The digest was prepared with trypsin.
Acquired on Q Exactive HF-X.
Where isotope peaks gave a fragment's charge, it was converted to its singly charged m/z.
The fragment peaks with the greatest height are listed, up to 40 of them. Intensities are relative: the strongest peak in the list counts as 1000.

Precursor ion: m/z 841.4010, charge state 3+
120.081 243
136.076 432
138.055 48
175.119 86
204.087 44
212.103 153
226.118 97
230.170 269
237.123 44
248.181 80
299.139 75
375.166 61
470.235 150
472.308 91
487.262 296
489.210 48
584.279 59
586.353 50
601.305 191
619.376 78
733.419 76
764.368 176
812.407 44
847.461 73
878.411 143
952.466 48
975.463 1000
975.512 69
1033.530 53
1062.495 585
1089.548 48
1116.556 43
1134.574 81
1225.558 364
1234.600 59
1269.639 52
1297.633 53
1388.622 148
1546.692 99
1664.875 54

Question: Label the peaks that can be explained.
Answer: 120.081 is imm(F), 136.076 is imm(Y), 175.119 is y1, 212.103 is internal PN, 226.118 is internal PQ, 230.170 is cleaved tag, 375.166 is internal PNY, 470.235 is y4-17, 472.308 is internal NK[TMT6plex], 487.262 is y4, 489.210 is internal PNYN, 584.279 is y5-17, 586.353 is internal NK[TMT6plex]N, 601.305 is y5, 619.376 is b3, 733.419 is b4, 764.368 is y6, 847.461 is b5, 878.411 is y7, 975.463 is y8, 1033.530 is b7, 1062.495 is y9, 1116.556 is b8-18, 1134.574 is b8, 1225.558 is y10, 1269.639 is a9, 1297.633 is b9, 1388.622 is y11, 1546.692 is y13

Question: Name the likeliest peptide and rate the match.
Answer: FNK[TMT6plex]NNEGTYYSPNYNPQSR
How sure: 99%
Also possible: none close

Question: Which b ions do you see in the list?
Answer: b3, b4, b5, b7, b8 and b9.

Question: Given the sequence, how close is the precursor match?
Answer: Calculated m/z: 841.4014; error: -0.5 ppm.